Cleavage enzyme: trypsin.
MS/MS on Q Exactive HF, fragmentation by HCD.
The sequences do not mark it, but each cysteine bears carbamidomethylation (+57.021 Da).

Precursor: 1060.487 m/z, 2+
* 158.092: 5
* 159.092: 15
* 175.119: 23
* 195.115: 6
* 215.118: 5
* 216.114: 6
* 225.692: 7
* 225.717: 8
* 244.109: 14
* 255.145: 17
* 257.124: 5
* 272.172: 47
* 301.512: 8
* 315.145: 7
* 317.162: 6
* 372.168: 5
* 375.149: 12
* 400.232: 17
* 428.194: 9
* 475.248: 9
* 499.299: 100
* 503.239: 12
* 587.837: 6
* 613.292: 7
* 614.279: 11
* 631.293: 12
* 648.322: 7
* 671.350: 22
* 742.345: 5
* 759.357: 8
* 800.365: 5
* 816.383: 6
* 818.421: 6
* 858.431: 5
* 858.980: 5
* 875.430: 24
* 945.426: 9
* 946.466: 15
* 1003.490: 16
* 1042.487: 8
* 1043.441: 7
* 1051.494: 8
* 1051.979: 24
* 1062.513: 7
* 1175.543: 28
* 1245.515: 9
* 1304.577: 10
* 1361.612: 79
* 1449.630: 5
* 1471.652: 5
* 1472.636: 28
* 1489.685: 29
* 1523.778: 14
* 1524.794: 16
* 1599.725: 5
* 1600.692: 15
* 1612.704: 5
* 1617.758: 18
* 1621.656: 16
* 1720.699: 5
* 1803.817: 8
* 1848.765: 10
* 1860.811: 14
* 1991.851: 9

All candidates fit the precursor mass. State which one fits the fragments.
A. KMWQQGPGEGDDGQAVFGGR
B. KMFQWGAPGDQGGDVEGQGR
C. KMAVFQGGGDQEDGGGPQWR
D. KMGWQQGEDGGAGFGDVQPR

(D)

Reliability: high
Fragment ions: 158.092 is y1-NH3, 159.092 is immonium W, 175.119 is y1, 216.114 is internal GW-CO, 244.109 is internal GW, 255.145 is y2-NH3, 257.124 is internal QQ, 272.172 is y2, 315.145 is internal WQ, 317.162 is b3, 372.168 is internal GWQ, 375.149 is internal MGW, 400.232 is y3, 475.248 is a4, 499.299 is y4, 503.239 is b4, 613.292 is b5-H2O, 614.279 is b5-NH3, 631.293 is b5, 671.350 is y6, 742.345 is b6-NH3, 759.357 is b6, 800.365 is y16-H2O^2, 816.383 is b7, 818.421 is y7, 875.430 is y8, 945.426 is b8, 946.466 is y9, 1003.490 is y10, 1042.487 is y11-H2O, 1043.441 is b9-NH3, 1051.494 is precursor-H2O^2, 1051.979 is precursor-NH3^2, 1175.543 is y12, 1245.515 is b12, 1304.577 is y13, 1361.612 is y14, 1449.630 is b14, 1471.652 is y15-H2O, 1472.636 is y15-NH3, 1489.685 is y15, 1599.725 is y16-H2O, 1600.692 is y16-NH3, 1621.656 is b16, 1803.817 is y17, 1848.765 is b18, 1860.811 is y18, 1991.851 is y19